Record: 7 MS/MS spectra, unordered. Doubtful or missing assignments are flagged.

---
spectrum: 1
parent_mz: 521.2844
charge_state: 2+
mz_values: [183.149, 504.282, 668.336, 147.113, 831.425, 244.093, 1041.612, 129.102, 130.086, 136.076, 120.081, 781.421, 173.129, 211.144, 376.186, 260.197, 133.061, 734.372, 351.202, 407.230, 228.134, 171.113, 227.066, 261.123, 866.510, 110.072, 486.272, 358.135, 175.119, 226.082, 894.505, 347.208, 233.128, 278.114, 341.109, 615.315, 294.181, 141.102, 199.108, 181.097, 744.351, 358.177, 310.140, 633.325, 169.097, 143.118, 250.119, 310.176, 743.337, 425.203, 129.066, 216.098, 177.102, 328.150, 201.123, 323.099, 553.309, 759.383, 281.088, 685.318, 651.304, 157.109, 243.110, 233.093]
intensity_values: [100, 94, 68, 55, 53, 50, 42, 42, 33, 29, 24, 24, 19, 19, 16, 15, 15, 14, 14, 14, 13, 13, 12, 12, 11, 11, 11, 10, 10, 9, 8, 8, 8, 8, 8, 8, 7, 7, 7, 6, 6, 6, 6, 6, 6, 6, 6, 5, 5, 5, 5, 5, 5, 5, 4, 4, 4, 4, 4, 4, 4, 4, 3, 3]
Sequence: PLPTEPPYK
Estimated probability: 99%
Peak labels:
| m/z | ion |
|---|---|
| 147.113 | y1 |
| 310.176 | y2 |
| 407.230 | y3 |
| 504.282 | y4 |
| 633.325 | y5 |
| 734.372 | y6 |
| 831.425 | y7 |
| 211.144 | b2 |
| 129.102 | y1-H2O |
| 130.086 | y1-NH3 |
| 486.272 | y4-H2O |
| 615.315 | y5-H2O |
| 183.149 | a2 |
| 171.113 | internal PT-CO |
| 181.097 | internal PT-H2O |
| 199.108 | internal PT |
| 233.128 | internal PY-CO |
| 261.123 | internal PY |
| 310.140 | internal PTE-H2O |
| 328.150 | internal PTE |
| 358.177 | internal PPY |
| 425.203 | internal PTEP |
| 685.318 | internal PTEPPY |
| 136.076 | immonium Y |

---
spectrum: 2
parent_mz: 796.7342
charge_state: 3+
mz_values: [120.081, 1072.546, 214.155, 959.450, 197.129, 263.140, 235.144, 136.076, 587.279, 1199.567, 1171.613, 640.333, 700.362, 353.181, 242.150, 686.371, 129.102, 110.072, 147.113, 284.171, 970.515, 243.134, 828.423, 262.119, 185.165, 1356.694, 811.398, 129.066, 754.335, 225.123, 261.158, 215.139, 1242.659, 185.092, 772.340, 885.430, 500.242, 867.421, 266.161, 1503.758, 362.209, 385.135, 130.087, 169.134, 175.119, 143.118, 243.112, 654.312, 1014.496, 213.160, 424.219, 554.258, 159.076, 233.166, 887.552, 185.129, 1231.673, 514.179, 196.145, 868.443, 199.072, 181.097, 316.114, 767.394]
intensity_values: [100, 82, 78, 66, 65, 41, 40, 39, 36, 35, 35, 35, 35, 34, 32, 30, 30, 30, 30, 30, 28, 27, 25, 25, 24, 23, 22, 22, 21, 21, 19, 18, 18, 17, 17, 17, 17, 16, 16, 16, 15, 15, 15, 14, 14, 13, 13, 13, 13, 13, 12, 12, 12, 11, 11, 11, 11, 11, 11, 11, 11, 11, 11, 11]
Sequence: QIQSN(deam)AELFNAVLMQLSSEHK
Estimated probability: 60%
Lower-ranked matches: Q(deam)IQSNAELFNAVLMQLSSEHK, 25%; QIQ(deam)SNAELFNAVLMQLSSEHK, 5%
Peak labels for the leading candidate:
| m/z | ion |
|---|---|
| 147.113 | y1 |
| 284.171 | y2 |
| 500.242 | y4 |
| 587.279 | y5 |
| 700.362 | y6 |
| 828.423 | y7 |
| 1072.546 | y9 |
| 1171.613 | y10 |
| 1242.659 | y11 |
| 1356.694 | y12 |
| 1503.758 | y13 |
| 242.150 | b2 |
| 772.340 | b7 |
| 885.430 | b8 |
| 129.102 | y1-H2O |
| 130.087 | y1-NH3 |
| 266.161 | y2-H2O |
| 811.398 | y7-NH3 |
| 225.123 | b2-NH3 |
| 353.181 | b3-NH3 |
| 554.258 | b5-H2O |
| 754.335 | b7-H2O |
| 867.421 | b8-H2O |
| 1014.496 | b9-H2O |
| 1199.567 | b11-H2O |
| 214.155 | a2 |
| 185.165 | internal VL-CO |
| 213.160 | internal VL |
| 215.139 | internal EL-CO |
| 233.166 | internal LF-CO |
| 243.134 | internal EL |
| 261.158 | internal LF |
| 262.119 | internal FN |
| 316.114 | internal N(deam)AE |
| 110.072 | immonium H |
| 120.081 | immonium F |

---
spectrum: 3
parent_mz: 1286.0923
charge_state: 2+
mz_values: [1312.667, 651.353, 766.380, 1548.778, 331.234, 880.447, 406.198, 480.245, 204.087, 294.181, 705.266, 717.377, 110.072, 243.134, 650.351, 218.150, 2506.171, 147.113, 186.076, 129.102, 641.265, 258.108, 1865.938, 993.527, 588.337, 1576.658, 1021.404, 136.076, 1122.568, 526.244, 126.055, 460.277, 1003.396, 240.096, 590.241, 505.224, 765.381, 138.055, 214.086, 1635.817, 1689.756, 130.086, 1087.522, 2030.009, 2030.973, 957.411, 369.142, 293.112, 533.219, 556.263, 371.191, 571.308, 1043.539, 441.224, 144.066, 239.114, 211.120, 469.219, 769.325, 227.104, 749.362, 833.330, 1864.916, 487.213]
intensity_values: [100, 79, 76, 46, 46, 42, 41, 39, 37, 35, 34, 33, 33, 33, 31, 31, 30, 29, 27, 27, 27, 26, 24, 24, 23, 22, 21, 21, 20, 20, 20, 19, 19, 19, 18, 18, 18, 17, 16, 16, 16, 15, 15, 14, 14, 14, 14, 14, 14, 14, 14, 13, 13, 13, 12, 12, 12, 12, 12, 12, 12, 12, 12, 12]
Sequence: FM(ox)THGN(deam)GATSPESLELYEQELAK selected as M+2
Estimated probability: 90%
Peak labels:
| m/z | ion |
|---|---|
| 147.113 | y1 |
| 218.150 | y2 |
| 331.234 | y3 |
| 460.277 | y4 |
| 588.337 | y5 |
| 717.377 | y6 |
| 880.447 | y7 |
| 993.527 | y8 |
| 1122.568 | y9 |
| 1548.778 | y13 |
| 1635.817 | y14 |
| 1864.916 | y17 |
| 1087.522 | y20++ |
| 533.219 | b4 |
| 590.241 | b5 |
| 705.266 | b6 |
| 833.330 | b8 |
| 1021.404 | b10 |
| 1576.658 | b15 |
| 1689.756 | b16 |
| 129.102 | y1-H2O |
| 130.086 | y1-NH3 |
| 571.308 | y5-NH3 |
| 766.380 | y13-NH3++ |
| 469.219 | b4-CH4SO |
| 526.244 | b5-CH4SO |
| 641.265 | b6-CH4SO |
| 769.325 | b8-CH4SO |
| 957.411 | b10-CH4SO |
| 1003.396 | b10-H2O |
| 505.224 | a4 |
| 211.120 | internal TH-CO |
| 227.104 | internal PE |
| 239.114 | internal TH |
| 240.096 | internal EQ-H2O |
| 243.134 | internal LE |
| 258.108 | internal EQ |
| 293.112 | internal YE |
| 371.191 | internal QEL |
| 406.198 | internal ELY |
| 556.263 | internal PESLE |
| 110.072 | immonium H |
| 136.076 | immonium Y |

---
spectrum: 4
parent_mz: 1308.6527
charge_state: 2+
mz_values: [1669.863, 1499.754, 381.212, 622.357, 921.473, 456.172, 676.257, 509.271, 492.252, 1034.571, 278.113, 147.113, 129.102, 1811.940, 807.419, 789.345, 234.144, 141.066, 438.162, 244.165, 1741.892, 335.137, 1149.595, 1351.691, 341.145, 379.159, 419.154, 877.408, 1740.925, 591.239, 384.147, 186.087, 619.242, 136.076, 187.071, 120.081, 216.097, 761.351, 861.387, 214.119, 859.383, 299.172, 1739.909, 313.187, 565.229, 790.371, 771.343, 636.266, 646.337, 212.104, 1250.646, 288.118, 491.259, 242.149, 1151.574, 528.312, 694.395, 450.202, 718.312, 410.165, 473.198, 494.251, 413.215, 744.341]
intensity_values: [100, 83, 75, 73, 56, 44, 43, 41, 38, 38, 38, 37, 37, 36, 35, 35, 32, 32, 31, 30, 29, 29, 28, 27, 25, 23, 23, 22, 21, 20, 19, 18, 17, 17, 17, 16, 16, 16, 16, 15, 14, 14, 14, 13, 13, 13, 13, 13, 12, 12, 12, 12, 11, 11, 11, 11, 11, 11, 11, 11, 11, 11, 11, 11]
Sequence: AN(deam)ATNYGLAAGIFTTDLNNALQFSK
Estimated probability: 90%
Peak labels:
| m/z | ion |
|---|---|
| 147.113 | y1 |
| 234.144 | y2 |
| 381.212 | y3 |
| 509.271 | y4 |
| 622.357 | y5 |
| 921.473 | y8 |
| 1034.571 | y9 |
| 1149.595 | y10 |
| 1250.646 | y11 |
| 1351.691 | y12 |
| 1739.909 | y16 |
| 187.071 | b2 |
| 473.198 | b5 |
| 636.266 | b6 |
| 877.408 | b9 |
| 129.102 | y1-H2O |
| 491.259 | y4-H2O |
| 492.252 | y4-NH3 |
| 341.145 | b4-H2O |
| 456.172 | b5-NH3 |
| 619.242 | b6-NH3 |
| 676.257 | b7-NH3 |
| 789.345 | b8-NH3 |
| 859.383 | b9-H2O |
| 186.087 | internal NA |
| 216.097 | internal TN |
| 242.149 | internal LQ |
| 278.113 | internal NY |
| 288.118 | internal N(deam)AT |
| 299.172 | internal NAL |
| 313.187 | internal ALQ |
| 335.137 | internal NYG |
| 379.159 | internal TNY |
| 413.215 | internal LNNA |
| 450.202 | internal ATNY |
| 120.081 | immonium F |
| 136.076 | immonium Y |
| 1740.925 | y16 13C |

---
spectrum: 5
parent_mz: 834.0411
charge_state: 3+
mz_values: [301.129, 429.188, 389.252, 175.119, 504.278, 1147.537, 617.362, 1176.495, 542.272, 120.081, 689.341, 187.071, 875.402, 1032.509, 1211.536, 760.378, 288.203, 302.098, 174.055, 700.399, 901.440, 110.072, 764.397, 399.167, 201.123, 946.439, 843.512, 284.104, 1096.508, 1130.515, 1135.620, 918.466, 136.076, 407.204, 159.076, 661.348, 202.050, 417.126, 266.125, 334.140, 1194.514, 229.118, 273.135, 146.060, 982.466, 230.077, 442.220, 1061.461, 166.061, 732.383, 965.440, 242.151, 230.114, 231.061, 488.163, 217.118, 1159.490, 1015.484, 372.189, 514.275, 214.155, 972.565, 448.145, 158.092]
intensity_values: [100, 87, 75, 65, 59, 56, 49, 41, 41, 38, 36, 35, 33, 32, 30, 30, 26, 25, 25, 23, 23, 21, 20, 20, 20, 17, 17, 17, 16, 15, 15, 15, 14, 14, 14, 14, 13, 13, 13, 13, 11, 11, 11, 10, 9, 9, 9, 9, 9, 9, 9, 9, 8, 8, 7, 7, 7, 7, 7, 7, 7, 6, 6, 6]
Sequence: YHQLFADADDIDNW(diox)M(ox)LDTLR
Estimated probability: 90%
Peak labels:
| m/z | ion |
|---|---|
| 175.119 | y1 |
| 288.203 | y2 |
| 389.252 | y3 |
| 504.278 | y4 |
| 617.362 | y5 |
| 764.397 | y6 |
| 982.466 | y7 |
| 1096.508 | y8 |
| 1211.536 | y9 |
| 301.129 | b2 |
| 429.188 | b3 |
| 542.272 | b4 |
| 689.341 | b5 |
| 760.378 | b6 |
| 875.402 | b7 |
| 946.439 | b8 |
| 1061.461 | b9 |
| 1176.495 | b10 |
| 158.092 | y1-NH3 |
| 700.399 | y6-CH4SO |
| 918.466 | y7-CH4SO |
| 965.440 | y7-NH3 |
| 1032.509 | y8-CH4SO |
| 1147.537 | y9-CH4SO |
| 1194.514 | y9-NH3 |
| 273.135 | a2 |
| 514.275 | a4 |
| 661.348 | a5 |
| 732.383 | a6 |
| 159.076 | internal AD-CO |
| 187.071 | internal AD |
| 201.123 | internal DI-CO |
| 214.155 | internal QL-CO |
| 229.118 | internal DI |
| 230.077 | internal DN |
| 231.061 | internal DD |
| 242.151 | internal QL |
| 266.125 | internal HQ |
| 302.098 | internal DAD |
| 334.140 | internal FAD |
| 417.126 | internal DADD |
| 448.145 | internal DNW(diox) |
| 110.072 | immonium H |
| 120.081 | immonium F |
| 136.076 | immonium Y |

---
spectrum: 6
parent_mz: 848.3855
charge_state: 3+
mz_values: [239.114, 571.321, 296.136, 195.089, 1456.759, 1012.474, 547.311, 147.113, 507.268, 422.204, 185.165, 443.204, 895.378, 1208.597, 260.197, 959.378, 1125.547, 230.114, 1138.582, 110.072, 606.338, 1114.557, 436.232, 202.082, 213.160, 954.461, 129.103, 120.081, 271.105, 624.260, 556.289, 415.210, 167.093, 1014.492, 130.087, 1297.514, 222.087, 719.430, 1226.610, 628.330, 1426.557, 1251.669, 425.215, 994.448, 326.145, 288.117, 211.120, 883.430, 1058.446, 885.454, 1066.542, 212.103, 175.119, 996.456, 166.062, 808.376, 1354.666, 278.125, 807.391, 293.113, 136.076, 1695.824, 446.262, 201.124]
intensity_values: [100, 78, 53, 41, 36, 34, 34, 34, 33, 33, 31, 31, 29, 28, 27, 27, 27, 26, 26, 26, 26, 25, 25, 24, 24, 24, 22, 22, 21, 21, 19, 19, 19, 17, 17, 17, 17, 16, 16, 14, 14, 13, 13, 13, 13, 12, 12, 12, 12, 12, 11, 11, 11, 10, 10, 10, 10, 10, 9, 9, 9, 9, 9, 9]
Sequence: VLQFHEEELTQMVSTM(ox)SDGW(diox)K
Estimated probability: 90%
Peak labels:
| m/z | ion |
|---|---|
| 147.113 | y1 |
| 422.204 | y3 |
| 624.260 | y5 |
| 959.378 | y8 |
| 1058.446 | y9 |
| 895.378 | y15++ |
| 213.160 | b2 |
| 883.430 | b7 |
| 1012.474 | b8 |
| 1226.610 | b10 |
| 1354.666 | b11 |
| 129.103 | y1-H2O |
| 130.087 | y1-NH3 |
| 994.448 | y9-CH4SO |
| 1208.597 | b10-H2O |
| 185.165 | a2 |
| 110.072 | immonium H |
| 120.081 | immonium F |

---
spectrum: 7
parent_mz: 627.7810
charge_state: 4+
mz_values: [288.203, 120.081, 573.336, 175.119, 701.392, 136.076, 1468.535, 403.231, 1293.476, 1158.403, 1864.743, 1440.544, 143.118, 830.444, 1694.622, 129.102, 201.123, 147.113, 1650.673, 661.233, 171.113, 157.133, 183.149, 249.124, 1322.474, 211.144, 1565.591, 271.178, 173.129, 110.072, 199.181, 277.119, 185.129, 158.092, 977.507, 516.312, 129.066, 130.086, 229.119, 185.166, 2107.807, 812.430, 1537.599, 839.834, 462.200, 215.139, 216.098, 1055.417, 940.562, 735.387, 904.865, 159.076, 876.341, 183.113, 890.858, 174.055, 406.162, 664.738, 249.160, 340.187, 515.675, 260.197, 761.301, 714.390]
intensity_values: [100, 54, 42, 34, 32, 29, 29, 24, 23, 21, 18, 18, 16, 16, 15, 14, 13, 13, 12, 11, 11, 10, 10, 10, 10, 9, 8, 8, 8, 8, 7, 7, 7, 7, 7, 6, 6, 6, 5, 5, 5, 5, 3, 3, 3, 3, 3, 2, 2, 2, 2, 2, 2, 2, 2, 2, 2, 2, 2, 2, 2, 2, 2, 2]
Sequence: LGSENTC(cam)TEQYFPLEGAGIDLR + a calcium ion in place of two protons (+37.947 Da) (site open)
Estimated probability: 90%
Peak labels:
| m/z | ion |
|---|---|
| 175.119 | y1 |
| 288.203 | y2 |
| 403.231 | y3 |
| 516.312 | y4 |
| 573.336 | y5 |
| 701.392 | y7 |
| 830.444 | y8 |
| 171.113 | b2 |
| 1158.403 | b10 |
| 1468.535 | b12 |
| 1565.591 | b13 |
| 1864.743 | b16 |
| 158.092 | y1-NH3 |
| 271.178 | y2-NH3 |
| 812.430 | y8-H2O |
| 143.118 | a2 |
| 1440.544 | a12 |
| 1537.599 | a13 |
| 129.066 | internal GA |
| 183.149 | internal PL-CO |
| 201.123 | internal ID-CO |
| 211.144 | internal PL |
| 216.098 | internal NT |
| 229.119 | internal ID |
| 340.187 | internal PLE |
| 120.081 | immonium F |
| 136.076 | immonium Y |

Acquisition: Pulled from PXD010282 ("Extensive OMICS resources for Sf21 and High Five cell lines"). Species in the dataset: Spodoptera frugiperda and Trichoplusia ni. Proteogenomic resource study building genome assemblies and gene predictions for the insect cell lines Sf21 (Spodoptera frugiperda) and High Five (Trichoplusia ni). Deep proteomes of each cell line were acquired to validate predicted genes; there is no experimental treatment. Proteolytic enzyme: trypsin. Note that fragments of known charge are reported as if singly charged.